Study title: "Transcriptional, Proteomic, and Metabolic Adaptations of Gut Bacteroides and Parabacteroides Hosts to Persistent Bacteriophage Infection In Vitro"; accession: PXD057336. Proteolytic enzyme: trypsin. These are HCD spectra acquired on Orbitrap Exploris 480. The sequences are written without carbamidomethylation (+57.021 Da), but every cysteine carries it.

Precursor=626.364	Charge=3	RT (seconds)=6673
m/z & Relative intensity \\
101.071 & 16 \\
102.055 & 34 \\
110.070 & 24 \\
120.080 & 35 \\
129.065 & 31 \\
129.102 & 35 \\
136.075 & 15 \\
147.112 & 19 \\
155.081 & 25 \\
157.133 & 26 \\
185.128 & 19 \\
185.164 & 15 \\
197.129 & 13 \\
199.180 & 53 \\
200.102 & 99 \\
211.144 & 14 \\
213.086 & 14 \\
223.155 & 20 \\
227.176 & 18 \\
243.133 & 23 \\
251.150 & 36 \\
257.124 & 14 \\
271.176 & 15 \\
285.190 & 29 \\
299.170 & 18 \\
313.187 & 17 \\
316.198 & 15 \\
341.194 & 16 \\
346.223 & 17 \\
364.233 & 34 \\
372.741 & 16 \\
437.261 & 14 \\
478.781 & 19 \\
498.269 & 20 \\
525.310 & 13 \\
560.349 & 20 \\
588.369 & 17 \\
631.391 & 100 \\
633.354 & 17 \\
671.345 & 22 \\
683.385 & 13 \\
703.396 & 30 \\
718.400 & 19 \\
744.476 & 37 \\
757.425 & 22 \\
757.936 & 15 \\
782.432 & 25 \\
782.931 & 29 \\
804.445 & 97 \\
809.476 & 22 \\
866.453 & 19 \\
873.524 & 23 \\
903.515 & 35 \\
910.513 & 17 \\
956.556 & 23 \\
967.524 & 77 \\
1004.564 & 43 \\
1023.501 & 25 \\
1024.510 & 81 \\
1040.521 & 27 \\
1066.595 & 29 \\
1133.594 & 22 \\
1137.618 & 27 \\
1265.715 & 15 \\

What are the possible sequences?
* HLIPVALETVTDAEKLK	99%

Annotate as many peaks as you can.
631.391 is b6, 804.445 is y7, 1004.564 is y9, 744.476 is b7, 251.150 is b2, 129.102 is y1-H2O, 903.515 is y8, 102.055 is imm(E), 364.233 is b3, 703.396 is y6, 110.070 is imm(H), 873.524 is b8, 956.556 is b9-H2O, 1133.594 is y10, 757.425 is y14(2+), 560.349 is b5, 223.155 is a2, 478.781 is b9-H2O(2+), 147.112 is y1, 588.369 is y5, 346.223 is b3-H2O, 372.741 is b7(2+), 316.198 is b6(2+), 437.261 is b8(2+)
Further peaks fit a co-eluting peptide: GAAIGAAVGAAVGTGAGVAIGHK, charge 3, m/z 626.02; its peaks: 129.065 is b2, 200.102 is b3, 313.187 is b4, 341.194 is y3, 525.310 is y5, 910.513 is y10, 967.524 is y11, 1066.595 is y12